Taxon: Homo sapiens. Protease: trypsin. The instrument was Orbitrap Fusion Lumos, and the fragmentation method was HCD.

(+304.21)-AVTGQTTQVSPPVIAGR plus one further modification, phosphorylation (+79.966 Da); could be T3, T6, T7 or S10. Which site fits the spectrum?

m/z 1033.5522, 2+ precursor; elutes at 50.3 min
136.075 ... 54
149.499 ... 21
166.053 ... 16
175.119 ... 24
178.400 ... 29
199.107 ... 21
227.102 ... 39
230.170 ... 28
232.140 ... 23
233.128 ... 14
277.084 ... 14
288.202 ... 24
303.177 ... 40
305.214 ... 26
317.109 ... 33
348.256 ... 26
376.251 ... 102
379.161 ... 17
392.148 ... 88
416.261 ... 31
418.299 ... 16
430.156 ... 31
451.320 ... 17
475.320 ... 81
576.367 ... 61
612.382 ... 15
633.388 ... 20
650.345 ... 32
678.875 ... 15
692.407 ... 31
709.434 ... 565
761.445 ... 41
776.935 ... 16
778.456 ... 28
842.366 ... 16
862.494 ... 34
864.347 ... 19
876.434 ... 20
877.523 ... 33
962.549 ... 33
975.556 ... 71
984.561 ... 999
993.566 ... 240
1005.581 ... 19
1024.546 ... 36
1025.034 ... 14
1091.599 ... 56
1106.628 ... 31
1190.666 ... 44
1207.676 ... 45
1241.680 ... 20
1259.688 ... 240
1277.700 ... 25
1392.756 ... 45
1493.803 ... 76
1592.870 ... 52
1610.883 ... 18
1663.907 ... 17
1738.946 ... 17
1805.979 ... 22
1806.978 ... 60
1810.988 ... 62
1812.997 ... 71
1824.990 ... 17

The site is S10: (+304.21)-AVTGQTTQVS(+79.97)PPVIAGR. y8 at 876.434, b8 at 1091.599 and b9 at 1190.666 can be matched with the modification on S10, but not with it on T7. A fit to b6 at 862.494, b8 at 1091.599 and b9 at 1190.666 is obtained with S10 and not with T6. There is a fit between b3 at 576.367, b8 at 1091.599 and b9 at 1190.666 and S10, and none between b3 at 576.367, b8 at 1091.599 and b9 at 1190.666 and T3.

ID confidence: 0.99
Assignments: 175.12 = y1, 232.14 = y2, 303.18 = y3, 305.21 = cleaved tag, 348.26 = a1, 376.25 = b1, 416.26 = y4, 475.32 = b2, 576.37 = b3, 612.38 = y6, 633.39 = b4, 692.41 = y7-NH3, 709.43 = y7, 761.45 = b5, 778.46 = y8-H3PO4, 862.49 = b6, 876.43 = y8, 877.52 = y9-H3PO4, 984.56 = prec-H3PO4^2, 1005.58 = y10-H3PO4, 1024.55 = prec-H2O^2, 1025.03 = prec-NH3^2, 1091.60 = b8, 1106.63 = y11-H3PO4, 1190.67 = b9, 1207.68 = y12-H3PO4, 1259.69 = b10-H3PO4, 1392.76 = y14-H3PO4, 1493.80 = y15-H3PO4, 1592.87 = y16-H3PO4